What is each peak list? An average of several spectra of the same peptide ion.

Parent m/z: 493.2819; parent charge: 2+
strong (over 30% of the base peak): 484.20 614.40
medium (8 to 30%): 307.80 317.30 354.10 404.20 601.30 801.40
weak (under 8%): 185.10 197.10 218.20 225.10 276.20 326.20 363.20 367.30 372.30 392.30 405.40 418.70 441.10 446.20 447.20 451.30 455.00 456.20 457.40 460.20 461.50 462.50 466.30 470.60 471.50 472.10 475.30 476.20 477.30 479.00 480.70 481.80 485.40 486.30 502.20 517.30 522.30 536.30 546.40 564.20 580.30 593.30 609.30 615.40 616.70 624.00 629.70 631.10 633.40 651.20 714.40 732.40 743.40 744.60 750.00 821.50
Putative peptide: ELEPLSVAK
Confidence in the match: 0.99
Alternative assignments: none found
Modifications: none
Monoisotopic mass: 984.5492 Da
Intensity explained: 63%
Cleavages seen: 5 of 8
Identified fragments:
218.20  y2
225.10  b2-H2O
307.80  y6++
317.30  y3
354.10  b3-H2O
404.20  y4
405.40  y4 13C
451.30  b4-H2O
484.20  precursor-H2O++
564.20  b5-H2O
614.40  y6
615.40  y6 13C
743.40  y7
744.60  y7 13C
821.50  b8-H2O

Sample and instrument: This one is from Schizosaccharomyces pombe. The peptide ions were fragmented by CID. Fragment tolerance: 0.5 m/z.